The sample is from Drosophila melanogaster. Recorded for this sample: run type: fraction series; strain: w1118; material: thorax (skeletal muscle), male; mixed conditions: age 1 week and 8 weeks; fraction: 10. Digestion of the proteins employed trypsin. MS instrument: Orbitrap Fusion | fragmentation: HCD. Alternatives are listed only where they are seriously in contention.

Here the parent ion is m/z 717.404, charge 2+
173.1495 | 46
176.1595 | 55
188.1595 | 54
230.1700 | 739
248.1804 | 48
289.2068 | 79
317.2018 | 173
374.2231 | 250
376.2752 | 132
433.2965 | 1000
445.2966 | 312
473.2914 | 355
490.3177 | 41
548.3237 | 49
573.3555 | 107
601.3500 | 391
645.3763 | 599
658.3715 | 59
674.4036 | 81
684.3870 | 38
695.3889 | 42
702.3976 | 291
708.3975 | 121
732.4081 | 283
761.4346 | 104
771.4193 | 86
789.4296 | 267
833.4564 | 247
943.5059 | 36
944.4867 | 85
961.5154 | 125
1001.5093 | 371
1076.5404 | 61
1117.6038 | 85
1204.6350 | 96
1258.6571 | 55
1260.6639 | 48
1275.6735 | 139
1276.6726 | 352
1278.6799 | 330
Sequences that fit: {"[TMT6plex]-SGVQTSPDGK[TMT6plex]": "confident"}
Modifications: a TMT 6/10/11-plex tag on the N-terminus and a TMT 6/10/11-plex tag on K10
Molecular formula: C55[13C]8H106N14[15N]2O21
Monoisotopic mass: 1432.7928 Da
Intensity explained: 82%
Protein: Regulator of gene activity (Rga, Q94547)
Annotated peaks:
376.28,y1+ +K[TMT6plex]
433.30,y2+ +G
548.32,y3+ +D
645.38,y4+ +P
732.41,y5+ +S
833.46,y6+ +T
961.52,y7+ +Q
1117.60,y9+ +GV
317.20,b1+ +[TMT6plex]-S
374.22,b2+ +G
473.29,b3+ +V
601.35,b4+ +Q
702.40,b5+ +T
789.43,b6+ +S
1001.51,b8+ +PD
943.51,y7-H2O+
944.49,y7-NH3+
684.39,b5-H2O+
771.42,b6-H2O+
289.21,a1+
445.30,a3+
573.36,a4+
674.40,a5+
761.43,a6+
708.40,precursor-H2O++
230.17,intact tag